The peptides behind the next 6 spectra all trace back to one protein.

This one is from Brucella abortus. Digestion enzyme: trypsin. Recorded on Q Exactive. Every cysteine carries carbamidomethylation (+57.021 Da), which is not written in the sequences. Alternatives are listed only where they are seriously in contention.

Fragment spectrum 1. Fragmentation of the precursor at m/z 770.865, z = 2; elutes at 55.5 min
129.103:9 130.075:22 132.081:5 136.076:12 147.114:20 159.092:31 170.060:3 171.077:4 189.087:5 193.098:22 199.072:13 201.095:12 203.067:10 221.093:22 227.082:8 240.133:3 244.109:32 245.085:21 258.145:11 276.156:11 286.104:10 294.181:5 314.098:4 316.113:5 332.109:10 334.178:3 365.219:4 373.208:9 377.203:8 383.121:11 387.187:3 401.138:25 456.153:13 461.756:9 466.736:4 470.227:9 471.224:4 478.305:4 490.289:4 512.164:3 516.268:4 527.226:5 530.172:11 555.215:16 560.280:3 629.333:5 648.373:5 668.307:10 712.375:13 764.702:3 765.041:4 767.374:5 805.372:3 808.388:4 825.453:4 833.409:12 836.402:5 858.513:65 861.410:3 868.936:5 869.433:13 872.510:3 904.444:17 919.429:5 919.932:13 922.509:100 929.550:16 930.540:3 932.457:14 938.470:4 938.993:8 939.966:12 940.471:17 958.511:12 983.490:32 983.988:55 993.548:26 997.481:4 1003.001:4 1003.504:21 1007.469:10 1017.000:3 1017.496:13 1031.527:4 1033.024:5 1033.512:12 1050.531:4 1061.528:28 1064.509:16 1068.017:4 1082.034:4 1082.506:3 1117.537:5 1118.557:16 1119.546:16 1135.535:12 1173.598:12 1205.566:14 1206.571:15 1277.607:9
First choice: ESSDEAPLSM[+15.9949]LAFK
Confidence in the match: confident
Fragment annotation:
y1-18: 129.103
y1: 147.114
a2: 189.087
b2-18: 199.072
b3-18: 286.104
y2: 294.181
SDE-18 internal: 314.098
DEA internal: 316.113
SDE internal: 332.109
y3: 365.219
b4-18: 401.138
y8^2: 461.756
y4: 478.305
b5-18: 530.172
PLSM[+15.9949]LA internal: 629.333
y6-64: 648.373
y6: 712.375
y7: 825.453
y8-64: 858.513
y8: 922.509
y9-64: 929.550
y9: 993.548

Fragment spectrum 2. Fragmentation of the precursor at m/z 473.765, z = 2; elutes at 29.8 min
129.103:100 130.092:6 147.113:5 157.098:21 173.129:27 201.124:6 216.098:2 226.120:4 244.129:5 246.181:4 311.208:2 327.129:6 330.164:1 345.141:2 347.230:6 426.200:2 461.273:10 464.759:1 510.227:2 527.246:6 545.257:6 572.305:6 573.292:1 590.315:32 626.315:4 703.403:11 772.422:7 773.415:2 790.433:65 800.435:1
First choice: GVSLENTVK
Confidence in the match: confident
Fragment annotation:
a2: 129.103
y1: 147.113
b2: 157.098
SL-28 internal: 173.129
SL internal: 201.124
NT internal: 216.098
b3-18: 226.120
b3: 244.129
y2: 246.181
ENT-18 internal: 327.129
SLE internal: 330.164
ENT internal: 345.141
y3: 347.230
y4: 461.273
parent-18^2: 464.759
y5-18: 572.305
y5-17: 573.292
y5: 590.315
y6: 703.403
y7-18: 772.422
y7: 790.433

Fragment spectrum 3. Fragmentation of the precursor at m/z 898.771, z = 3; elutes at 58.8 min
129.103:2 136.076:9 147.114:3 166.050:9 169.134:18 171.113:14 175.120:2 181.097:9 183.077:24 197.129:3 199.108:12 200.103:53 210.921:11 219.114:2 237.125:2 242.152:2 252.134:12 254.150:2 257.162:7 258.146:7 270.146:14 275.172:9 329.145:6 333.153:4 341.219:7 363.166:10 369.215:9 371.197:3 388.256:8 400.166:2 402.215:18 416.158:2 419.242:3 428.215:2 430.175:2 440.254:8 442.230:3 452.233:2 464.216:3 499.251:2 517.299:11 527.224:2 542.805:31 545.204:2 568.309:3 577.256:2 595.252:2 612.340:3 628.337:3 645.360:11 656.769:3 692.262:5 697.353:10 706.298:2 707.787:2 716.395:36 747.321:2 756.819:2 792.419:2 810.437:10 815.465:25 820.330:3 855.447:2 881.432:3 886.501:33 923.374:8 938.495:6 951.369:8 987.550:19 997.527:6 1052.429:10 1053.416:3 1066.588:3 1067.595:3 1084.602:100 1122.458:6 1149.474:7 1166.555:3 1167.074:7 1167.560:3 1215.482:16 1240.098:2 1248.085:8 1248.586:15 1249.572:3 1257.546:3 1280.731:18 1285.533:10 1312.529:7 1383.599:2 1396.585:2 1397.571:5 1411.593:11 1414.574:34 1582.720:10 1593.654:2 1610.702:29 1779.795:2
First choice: AQYTMQFDHYEPVPTAVAQEIQK
Confidence in the match: confident
Fragment annotation:
y1-18: 129.103
imm Y: 136.076
y1: 147.114
PV-28 internal: 169.134
AV internal: 171.113
PT-18 internal: 181.097
b2-17: 183.077
PV internal: 197.129
PT internal: 199.108
b2: 200.103
IQ internal: 242.152
PTA-18 internal: 252.134
y2-18: 257.162
y2-17: 258.146
PTA internal: 270.146
y2: 275.172
AQE internal: 329.145
b3: 363.166
VPTA internal: 369.215
y3: 388.256
FDH internal: 400.166
DHY internal: 416.158
VAQE internal: 428.215
HYE internal: 430.175
PTAVA internal: 440.254
AQEI internal: 442.230
b4: 464.216
QEIQ internal: 499.251
y4: 517.299
HYEP internal: 527.224
y10^2: 542.805
DHYE internal: 545.204
PTAVAQ internal: 568.309
b5: 595.252
y5-17: 628.337
y5: 645.360
b11^2: 707.787
y6: 716.395
y7: 815.465
y15^2: 855.447
y8: 886.501
y9: 987.550
y10-18: 1066.588
y10-18+i: 1067.595
y10: 1084.602
a10: 1257.546
y12: 1280.731
b10: 1285.533
b11: 1414.574
b13: 1610.702

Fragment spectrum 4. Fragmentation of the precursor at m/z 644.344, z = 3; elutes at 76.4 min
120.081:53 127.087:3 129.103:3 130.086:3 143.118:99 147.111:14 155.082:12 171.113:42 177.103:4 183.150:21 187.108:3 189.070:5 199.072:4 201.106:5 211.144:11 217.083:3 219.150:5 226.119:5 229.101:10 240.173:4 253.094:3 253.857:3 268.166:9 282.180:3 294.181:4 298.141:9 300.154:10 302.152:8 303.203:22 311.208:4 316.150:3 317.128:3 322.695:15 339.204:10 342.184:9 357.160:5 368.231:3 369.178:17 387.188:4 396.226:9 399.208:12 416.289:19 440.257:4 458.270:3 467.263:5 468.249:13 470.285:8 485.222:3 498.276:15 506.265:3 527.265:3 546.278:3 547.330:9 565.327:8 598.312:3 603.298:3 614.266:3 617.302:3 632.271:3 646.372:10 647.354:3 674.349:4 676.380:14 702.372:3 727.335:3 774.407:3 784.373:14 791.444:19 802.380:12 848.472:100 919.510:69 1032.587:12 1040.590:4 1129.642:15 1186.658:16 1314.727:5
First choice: GIESVMGAGPLAGFPMLGVK
Confidence in the match: confident
Fragment annotation:
imm F: 120.081
GP-28 internal: 127.087
y1-18: 129.103
y1-17: 130.086
a2: 143.118
y1: 147.111
GP internal: 155.082
b2: 171.113
PL-28 internal: 183.150
SV internal: 187.108
MG internal: 189.070
ES-18 internal: 199.072
PM-28 internal: 201.106
PL internal: 211.144
ES internal: 217.083
AGP internal: 226.119
PM internal: 229.101
GPL internal: 268.166
PLA internal: 282.180
ESV-18 internal: 298.141
b3: 300.154
GFP internal: 302.152
y3: 303.203
ESV internal: 316.150
MGAG internal: 317.128
y6^2: 322.695
AGPL internal: 339.204
PML internal: 342.184
b4-18: 369.178
b4: 387.188
y7^2: 396.226
PMLG internal: 399.208
y4: 416.289
b5-18: 468.249
PMLGV internal: 498.276
y5: 547.330
y11^2: 565.327
b6: 617.302
b8-18: 727.335
b9-18: 784.373
y7: 791.444
b9: 802.380
y8: 848.472
y9: 919.510
y10: 1032.587
y11: 1129.642
y12: 1186.658
y14: 1314.727

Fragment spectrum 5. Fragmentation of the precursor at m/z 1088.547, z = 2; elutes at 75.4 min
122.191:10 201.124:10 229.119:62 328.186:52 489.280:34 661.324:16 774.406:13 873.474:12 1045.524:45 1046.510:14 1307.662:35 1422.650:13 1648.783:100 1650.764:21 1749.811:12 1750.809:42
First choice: VEVVTPEDYVGDVIGDLNSR
Confidence in the match: confident
Fragment annotation:
a2: 201.124
b2: 229.119
b3: 328.186
y4: 489.280
y6: 661.324
y7: 774.406
y8: 873.474
y10: 1045.524
y12: 1307.662
y15: 1648.783
y16: 1749.811

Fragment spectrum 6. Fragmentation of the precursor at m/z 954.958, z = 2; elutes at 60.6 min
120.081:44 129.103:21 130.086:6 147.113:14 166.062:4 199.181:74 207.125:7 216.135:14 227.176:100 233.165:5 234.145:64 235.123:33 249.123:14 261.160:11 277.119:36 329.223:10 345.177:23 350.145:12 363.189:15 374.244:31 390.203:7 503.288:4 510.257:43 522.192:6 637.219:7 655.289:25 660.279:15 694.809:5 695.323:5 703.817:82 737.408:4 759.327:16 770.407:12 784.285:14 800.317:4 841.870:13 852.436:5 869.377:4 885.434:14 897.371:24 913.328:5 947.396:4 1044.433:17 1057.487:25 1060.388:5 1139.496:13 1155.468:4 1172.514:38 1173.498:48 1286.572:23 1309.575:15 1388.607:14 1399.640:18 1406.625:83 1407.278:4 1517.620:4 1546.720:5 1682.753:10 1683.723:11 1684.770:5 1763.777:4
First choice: IIFEPHDGDDFIFESK
Confidence in the match: confident
Fragment annotation:
imm F: 120.081
y1-18: 129.103
y1-17: 130.086
y1: 147.113
a2: 199.181
y2-18: 216.135
b2: 227.176
IF-28 internal: 233.165
y2: 234.145
FE-28 internal: 249.123
IF internal: 261.160
FE internal: 277.119
y3-18: 345.177
PHD internal: 350.145
y3: 363.189
b3: 374.244
IFE internal: 390.203
b4: 503.288
y4: 510.257
PHDGD internal: 522.192
PHDGDD internal: 637.219
y11^2: 655.289
y12-18^2: 694.809
y12^2: 703.817
y13-18^2: 759.327
y6: 770.407
y14^2: 841.870
y7: 885.434
y9: 1057.487
b10: 1139.496
y10: 1172.514
b11: 1286.572
y11: 1309.575
y12-18: 1388.607
y12: 1406.625
b13: 1546.720

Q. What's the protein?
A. Elongation factor G (fusA, Q57CQ5).

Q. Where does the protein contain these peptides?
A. ESSDEAPLSMLAFK (306-319), GVSLENTVK (342-350), IIFEPHDGDDFIFESK (515-530), GIESVMGAGPLAGFPMLGVK (547-566), VEVVTPEDYVGDVIGDLNSR (610-629), AQYTMQFDHYEPVPTAVAQEIQK (669-691).

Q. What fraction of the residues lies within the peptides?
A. 102 of the 694 residues, or 15%.